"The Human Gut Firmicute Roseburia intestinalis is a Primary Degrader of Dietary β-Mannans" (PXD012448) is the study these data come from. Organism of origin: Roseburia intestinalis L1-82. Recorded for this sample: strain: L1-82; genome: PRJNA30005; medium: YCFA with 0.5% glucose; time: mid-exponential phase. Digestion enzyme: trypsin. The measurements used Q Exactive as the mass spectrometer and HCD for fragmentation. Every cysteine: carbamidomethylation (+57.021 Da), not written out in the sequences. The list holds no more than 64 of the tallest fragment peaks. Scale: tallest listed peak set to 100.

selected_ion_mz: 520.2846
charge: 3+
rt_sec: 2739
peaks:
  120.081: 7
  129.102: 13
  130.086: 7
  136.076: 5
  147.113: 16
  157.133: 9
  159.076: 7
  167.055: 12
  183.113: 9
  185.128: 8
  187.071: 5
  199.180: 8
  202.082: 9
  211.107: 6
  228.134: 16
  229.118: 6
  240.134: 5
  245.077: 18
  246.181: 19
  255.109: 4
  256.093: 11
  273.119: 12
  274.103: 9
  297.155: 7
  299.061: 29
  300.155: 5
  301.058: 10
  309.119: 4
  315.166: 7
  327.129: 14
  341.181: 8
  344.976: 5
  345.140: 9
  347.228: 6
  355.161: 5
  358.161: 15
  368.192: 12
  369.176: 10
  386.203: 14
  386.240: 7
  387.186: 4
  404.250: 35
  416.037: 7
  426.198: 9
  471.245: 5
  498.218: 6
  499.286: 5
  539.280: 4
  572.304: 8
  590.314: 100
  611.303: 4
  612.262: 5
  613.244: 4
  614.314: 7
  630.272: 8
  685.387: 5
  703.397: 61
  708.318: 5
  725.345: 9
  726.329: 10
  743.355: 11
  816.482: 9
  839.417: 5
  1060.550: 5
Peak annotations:
147.113: y1 +K
246.181: y2 +V
347.228: y3 +T
404.250: y4 +G
590.314: y6 +AD
703.397: y7 +L
816.482: y8 +L
1060.550: y10 +DE
228.134: b2 +LN
315.166: b3 +S
386.203: b4 +A
499.286: b5 +I
614.314: b6 +D
743.355: b7 +E
129.102: y1-H2O
130.086: y1-NH3
386.240: y4-H2O
572.304: y6-H2O
685.387: y7-H2O
211.107: b2-NH3
297.155: b3-H2O
368.192: b4-H2O
369.176: b4-NH3
725.345: b7-H2O
726.329: b7-NH3
839.417: b8-NH3
157.133: internal AI-CO
159.076: internal SA
185.128: internal AI
187.071: internal AD
202.082: internal NS
229.118: internal ID
245.077: internal DE
255.109: internal NSA-H2O
256.093: internal DGT-H2O
273.119: internal NSA
274.103: internal DGT
300.155: internal AID
345.140: internal ADGT
358.161: internal IDE
387.186: internal SAID
471.245: internal IDEL
Call: LNSAIDELLADGTVK
Assignment confidence: confident
Elemental formula: C67H115N17O25 | Calculated mass: 1557.8250 Da | Mass error: +4.5 ppm | Bonds covered: 12 of 14 | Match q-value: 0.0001 | Source protein: ABC transporter, substrate-binding protein, family 3 (RIL182_00217, C7GCP2) | Species: Roseburia intestinalis | Precursor neutral mass: 1557.832 Da | Order not shown by the fragments: L1-N2, A10-D11